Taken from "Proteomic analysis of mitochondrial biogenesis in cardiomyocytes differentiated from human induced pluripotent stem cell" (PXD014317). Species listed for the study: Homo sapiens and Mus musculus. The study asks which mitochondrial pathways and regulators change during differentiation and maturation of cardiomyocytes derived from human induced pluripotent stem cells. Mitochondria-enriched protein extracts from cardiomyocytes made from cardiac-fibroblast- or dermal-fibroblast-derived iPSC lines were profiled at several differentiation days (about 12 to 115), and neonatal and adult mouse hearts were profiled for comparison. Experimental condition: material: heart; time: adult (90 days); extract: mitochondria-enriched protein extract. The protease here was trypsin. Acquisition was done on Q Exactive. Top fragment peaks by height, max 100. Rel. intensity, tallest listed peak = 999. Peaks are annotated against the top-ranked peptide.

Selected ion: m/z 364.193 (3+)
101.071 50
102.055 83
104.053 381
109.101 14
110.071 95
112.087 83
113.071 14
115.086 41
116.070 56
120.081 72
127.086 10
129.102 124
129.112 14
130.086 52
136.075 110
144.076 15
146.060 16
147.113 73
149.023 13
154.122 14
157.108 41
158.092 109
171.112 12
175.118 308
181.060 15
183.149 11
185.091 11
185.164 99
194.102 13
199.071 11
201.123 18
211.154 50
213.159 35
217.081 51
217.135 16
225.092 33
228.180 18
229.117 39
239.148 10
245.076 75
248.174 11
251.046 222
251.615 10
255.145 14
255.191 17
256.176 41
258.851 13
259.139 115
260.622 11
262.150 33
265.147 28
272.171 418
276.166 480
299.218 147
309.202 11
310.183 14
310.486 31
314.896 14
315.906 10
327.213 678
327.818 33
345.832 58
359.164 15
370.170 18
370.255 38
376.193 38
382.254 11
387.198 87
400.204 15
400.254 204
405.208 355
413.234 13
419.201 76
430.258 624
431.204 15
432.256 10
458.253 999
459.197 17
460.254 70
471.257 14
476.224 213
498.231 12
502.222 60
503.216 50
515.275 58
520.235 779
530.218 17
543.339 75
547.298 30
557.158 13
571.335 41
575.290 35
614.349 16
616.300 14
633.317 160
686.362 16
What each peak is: {"b4": 458.253, "y4": 520.235, "b3": 327.213, "a4": 430.258, "y2": 276.166, "M immonium": 104.053, "y3": 405.208, "y1": 175.118, "y5": 633.317, "a3": 299.218, "y2-NH3": 259.139, "y1-NH3": 158.092, "y3-H2O": 387.198, "E immonium": 102.055, "R-NH3 immonium": 112.087, "int DE": 245.076, "a5": 543.339, "b2-NH3++": 120.081, "y4-H2O": 502.222, "int DE-CO": 217.081, "y1-H2O": 157.108, "b2": 256.176, "b5": 571.335, "int ID": 229.117, "int ID-CO": 201.123, "a2": 228.180, "b6": 686.362, "b3-NH3": 310.183, "a1": 129.112, "y3-H2O++": 194.102, "int VA": 171.112, "y4++": 260.622, "b3-H2O": 309.202, "b2-NH3": 239.148, "y4-H2O++": 251.615}
Match: RVAMIDETR (confidence 0.99)
Modifications: none
Chemical formula: C44H79N15O15S
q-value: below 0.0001